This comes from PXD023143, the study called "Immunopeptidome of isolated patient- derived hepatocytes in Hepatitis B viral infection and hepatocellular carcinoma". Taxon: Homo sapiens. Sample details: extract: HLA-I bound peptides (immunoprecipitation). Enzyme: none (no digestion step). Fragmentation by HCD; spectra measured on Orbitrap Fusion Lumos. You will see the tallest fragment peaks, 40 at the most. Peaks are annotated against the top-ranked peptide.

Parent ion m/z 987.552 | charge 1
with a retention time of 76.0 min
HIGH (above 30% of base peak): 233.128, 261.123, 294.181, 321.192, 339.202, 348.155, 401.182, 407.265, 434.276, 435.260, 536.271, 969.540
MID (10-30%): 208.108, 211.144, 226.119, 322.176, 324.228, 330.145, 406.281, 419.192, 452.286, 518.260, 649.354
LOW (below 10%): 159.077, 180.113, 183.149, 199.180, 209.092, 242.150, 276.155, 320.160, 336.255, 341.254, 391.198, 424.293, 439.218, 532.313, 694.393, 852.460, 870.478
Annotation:
- y3+ +SAV, 276.155
- y4+ +Y, 439.218
- y5+ +P, 536.271
- y6+ +L, 649.354
- b2+ +QP, 226.119
- b3+ +L, 339.202
- b4+ +L, 452.286
- b8+, 870.478
- y5-H2O+, 518.260
- b4-H2O+, 434.276
- b4-NH3+, 435.260
- b5-NH3+, 532.313
- b6-H2O+, 694.393
- b8-H2O+, 852.460
- a4+, 424.293
- precursor-H2O+, 969.540
- int SA, 159.077
- int PL-CO, 183.149
- int PL, 211.144
- int PY-CO, 233.128
- int PY, 261.123
- int PLL, 324.228
- int PYS-H2O, 330.145
- int PYS, 348.155
- int PYSA, 419.192
Matches:
1. QPLLPYSAV [99%]
Modifications: none
Bond coverage: 6 of 8
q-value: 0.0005
Protein match: Coiled-coil domain-containing protein 71 (CCDC71, Q8IV32)
Protein's organism: Homo sapiens
Residues the ladder does not order: Q1-P2, S7-A8